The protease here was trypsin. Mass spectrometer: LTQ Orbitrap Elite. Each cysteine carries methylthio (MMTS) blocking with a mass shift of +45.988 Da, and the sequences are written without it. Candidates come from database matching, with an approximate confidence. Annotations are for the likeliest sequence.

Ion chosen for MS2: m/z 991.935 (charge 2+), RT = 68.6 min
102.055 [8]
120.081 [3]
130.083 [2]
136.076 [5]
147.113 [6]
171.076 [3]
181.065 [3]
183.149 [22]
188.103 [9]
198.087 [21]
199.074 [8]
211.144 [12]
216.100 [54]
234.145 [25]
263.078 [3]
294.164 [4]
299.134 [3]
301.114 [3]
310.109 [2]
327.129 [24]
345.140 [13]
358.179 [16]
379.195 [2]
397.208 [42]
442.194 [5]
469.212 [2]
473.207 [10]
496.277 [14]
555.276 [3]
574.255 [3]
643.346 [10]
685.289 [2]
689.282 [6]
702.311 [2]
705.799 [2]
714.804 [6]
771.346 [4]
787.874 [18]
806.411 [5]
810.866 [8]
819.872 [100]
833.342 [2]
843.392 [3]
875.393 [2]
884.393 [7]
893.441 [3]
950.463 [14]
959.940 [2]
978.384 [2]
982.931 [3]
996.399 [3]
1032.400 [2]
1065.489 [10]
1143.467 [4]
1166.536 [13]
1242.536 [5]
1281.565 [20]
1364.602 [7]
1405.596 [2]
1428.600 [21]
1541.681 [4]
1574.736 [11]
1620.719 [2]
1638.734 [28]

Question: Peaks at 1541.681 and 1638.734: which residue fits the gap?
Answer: Subtraction gives 97.053, which matches the residue mass of proline (P) (97.053).

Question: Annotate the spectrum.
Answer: y1 (147.113); y2 (234.145); y3 (397.208); y4 (496.277); y5 (643.346); y6 (806.411); y7 (893.441); y8 (950.463); y9 (1065.489); y10 (1166.536); y11 (1281.565); y12 (1428.600); y12^2+ (714.804); y13 (1541.681); y13^2+ (771.346); y14 (1638.734); y14^2+ (819.872); y15^2+ (884.393); b2 (216.100); b3 (345.140); b4 (442.194); b5 (555.276); b6 (702.311); y3-H2O (379.195); y12-CH4SO (1364.602); y12-H2O^2+ (705.799); y14-CH4SO (1574.736); y14-H2O (1620.719); y14-CH4SO^2+ (787.874); y14-H2O^2+ (810.866); y15-H2O^2+ (875.393); b2-H2O (198.087); b2-NH3 (199.074); b3-H2O (327.129); b6-NH3 (685.289); a2 (188.103); prec-CH4SO^2+ (959.940); prec-H2O^2+ (982.931); int PI-CO (183.149); int PI (211.144); int PIM(+15.99) (358.179); int PIM(+15.99)D (473.207); int PIM(+15.99)DT (574.255); int PIM(+15.99)DTD (689.282); imm(F) (120.081); imm(Y) (136.076)

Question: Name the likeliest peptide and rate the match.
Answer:
  NTQ(+0.98)PIM(+15.99)DTDGSYFVYSK - high, 99%

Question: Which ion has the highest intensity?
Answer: m/z 819.872: y14^2+, the last 14 residues (PIMDTDGSYFVYSK), charge 2+.